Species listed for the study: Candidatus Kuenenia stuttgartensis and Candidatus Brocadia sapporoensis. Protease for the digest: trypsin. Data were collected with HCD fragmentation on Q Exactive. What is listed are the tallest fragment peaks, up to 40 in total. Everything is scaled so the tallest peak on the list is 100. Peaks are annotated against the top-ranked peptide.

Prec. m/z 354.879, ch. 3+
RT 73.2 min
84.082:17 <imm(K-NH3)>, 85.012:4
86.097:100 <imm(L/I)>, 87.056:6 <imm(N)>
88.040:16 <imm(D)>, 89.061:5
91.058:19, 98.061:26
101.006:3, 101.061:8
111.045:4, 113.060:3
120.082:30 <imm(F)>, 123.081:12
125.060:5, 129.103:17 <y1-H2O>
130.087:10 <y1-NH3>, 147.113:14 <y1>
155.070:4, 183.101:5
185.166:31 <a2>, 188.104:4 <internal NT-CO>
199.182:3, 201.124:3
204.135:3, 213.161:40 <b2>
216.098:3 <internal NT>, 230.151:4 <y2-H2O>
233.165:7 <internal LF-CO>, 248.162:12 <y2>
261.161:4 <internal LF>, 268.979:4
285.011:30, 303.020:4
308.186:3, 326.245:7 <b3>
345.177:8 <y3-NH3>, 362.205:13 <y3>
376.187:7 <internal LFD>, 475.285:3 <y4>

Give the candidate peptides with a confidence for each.
IVLFDLNTK
Est. probability: 0.99

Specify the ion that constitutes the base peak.
At m/z 86.097: imm(L/I), corresponding to the immonium ion of leucine or isoleucine.